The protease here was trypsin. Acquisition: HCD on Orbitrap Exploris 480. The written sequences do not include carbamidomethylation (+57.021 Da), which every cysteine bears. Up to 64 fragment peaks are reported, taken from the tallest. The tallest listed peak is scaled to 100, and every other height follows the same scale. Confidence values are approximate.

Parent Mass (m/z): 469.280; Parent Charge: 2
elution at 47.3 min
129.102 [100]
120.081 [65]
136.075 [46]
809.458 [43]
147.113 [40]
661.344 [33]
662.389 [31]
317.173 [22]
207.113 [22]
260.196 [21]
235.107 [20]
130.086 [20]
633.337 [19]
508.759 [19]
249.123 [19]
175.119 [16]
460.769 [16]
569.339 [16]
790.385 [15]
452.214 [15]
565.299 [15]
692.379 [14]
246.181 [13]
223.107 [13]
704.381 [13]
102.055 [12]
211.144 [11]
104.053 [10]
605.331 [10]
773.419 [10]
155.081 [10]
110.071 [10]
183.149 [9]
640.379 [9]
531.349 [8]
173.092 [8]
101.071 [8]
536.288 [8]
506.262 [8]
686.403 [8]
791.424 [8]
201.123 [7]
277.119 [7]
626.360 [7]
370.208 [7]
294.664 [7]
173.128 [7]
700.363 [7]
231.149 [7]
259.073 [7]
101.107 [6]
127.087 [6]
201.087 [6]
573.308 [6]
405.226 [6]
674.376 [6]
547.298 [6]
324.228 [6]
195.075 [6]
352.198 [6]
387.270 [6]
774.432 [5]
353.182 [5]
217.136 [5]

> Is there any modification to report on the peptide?
No, nothing to report.

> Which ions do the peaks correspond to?
mz,ion
147.113,y1
246.181,y2
531.349,y5
662.389,y6
809.458,y7
692.379,b6
129.102,y1-H2O
130.086,y1-NH3
101.107,a1
460.769,prec-NH3++
104.053,imm M
120.081,imm F

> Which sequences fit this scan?
KFMATLVK
Confidence in the match: confident
Further peaks fit a co-eluting peptide: FENCVIR [z=2] - y1 175.119, b2 277.119, y3 387.270, y4 547.298, y5 661.344, y6 790.385